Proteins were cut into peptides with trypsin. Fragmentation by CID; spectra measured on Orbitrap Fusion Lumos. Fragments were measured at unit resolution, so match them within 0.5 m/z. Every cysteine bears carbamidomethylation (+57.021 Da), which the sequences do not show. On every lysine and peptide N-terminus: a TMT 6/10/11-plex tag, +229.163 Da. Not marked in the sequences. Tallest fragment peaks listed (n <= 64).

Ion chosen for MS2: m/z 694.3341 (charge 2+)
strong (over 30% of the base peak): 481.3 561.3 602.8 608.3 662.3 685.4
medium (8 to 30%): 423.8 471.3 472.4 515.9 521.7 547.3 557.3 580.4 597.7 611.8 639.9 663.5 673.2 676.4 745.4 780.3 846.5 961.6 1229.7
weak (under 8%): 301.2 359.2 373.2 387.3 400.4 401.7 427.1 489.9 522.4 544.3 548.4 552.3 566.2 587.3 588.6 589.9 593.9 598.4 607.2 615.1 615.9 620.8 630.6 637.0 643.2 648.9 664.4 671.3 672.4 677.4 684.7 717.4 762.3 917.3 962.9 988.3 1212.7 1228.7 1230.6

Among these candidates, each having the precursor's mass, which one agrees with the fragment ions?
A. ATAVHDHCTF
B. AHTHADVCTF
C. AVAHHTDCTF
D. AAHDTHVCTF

Option C: AVAHHTDCTF.

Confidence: very high, 99%
Peak labels: b1 301.2 | b6^2 423.8 | y3 427.1 | b3 471.3 | b7^2 481.3 | y9^2 544.3 | b8^2 561.3 | a4 580.4 | b9-H2O^2 602.8 | b4 608.3 | b9^2 611.8 | y5 643.2 | precursor-H2O^2 685.4 | a5 717.4 | b5 745.4 | y6-H2O 762.3 | y6 780.3 | b6 846.5 | y7 917.3 | b7 961.6 | y8 988.3